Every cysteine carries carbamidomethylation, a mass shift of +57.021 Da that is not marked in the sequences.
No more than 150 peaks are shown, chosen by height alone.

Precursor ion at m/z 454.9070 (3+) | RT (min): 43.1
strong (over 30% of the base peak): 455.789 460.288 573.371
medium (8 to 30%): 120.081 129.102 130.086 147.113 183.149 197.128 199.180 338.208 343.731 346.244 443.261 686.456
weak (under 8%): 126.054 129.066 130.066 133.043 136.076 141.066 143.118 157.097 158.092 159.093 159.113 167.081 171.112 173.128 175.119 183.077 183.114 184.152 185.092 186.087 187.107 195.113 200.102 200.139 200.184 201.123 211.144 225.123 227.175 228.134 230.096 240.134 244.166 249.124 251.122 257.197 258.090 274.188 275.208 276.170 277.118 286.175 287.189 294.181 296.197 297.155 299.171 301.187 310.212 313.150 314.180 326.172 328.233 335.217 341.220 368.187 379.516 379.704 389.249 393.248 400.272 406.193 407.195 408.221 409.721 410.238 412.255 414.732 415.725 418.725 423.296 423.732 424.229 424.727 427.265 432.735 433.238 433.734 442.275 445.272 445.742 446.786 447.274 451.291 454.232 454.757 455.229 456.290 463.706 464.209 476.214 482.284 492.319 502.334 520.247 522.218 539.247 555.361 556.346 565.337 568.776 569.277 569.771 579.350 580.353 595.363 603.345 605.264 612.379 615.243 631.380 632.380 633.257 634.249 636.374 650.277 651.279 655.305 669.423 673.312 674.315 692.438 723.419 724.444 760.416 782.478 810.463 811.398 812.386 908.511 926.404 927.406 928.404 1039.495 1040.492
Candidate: LLPIDCKDNFK
ID confidence: almost certain
Mods: only the fixed ones
Molecular formula: C61H99N15O18S
Theoretical neutral mass: 1361.7013 Da
Precursor error: -1.6 ppm
Backbone bonds with an ion: 8 of 10
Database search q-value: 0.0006
Species: Dicentrarchus labrax
Observed mass: 1361.699 Da
Residues the ladder does not order: K7-D8
Peak identities: 129.102 [y1-H2O]; 147.113 [y1]; 199.180 [a2]; 120.081 [imm F]; 130.086 [y1-NH3]; 294.181 [y2]; 926.404 [y7]; 227.175 [b2]; 568.776 [y9 2+]; 927.406 [y7 13C]; 133.043 [imm C(cam)]; 326.172 [y5 2+]; 463.706 [y7 2+]; 569.277 [y9 2+ 13C]; 520.247 [y8 2+]; 406.193 [y6 2+]; 408.221 [y3]; 276.170 [y2-H2O]; 200.184 [a2 13C]; 379.516 [y9 3+]; 1039.495 [y8]; 464.209 [y7 2+ 13C]; 1040.492 [y8 13C]; 928.404 [y7 13C2]
Probable co-eluting peptide: AQEKDTISVVFK (3+, m/z 455.59): 200.102 [b2]; 393.248 [y3]; 492.319 [y4]; 579.350 [y5]; 673.312 [b6]; 692.438 [y6]; 908.511 [y8]

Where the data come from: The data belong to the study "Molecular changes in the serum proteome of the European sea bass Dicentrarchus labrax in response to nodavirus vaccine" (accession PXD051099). Source organism: Dicentrarchus labrax. The study characterises the serum proteome of European sea bass by shotgun proteomics and compares serum from fish vaccinated against red-spotted grouper nervous necrosis nodavirus (RGNNV) with serum from unvaccinated fish. Sample details: material: blood serum. The digesting enzyme was trypsin. The measurements were made on Orbitrap Exploris 480.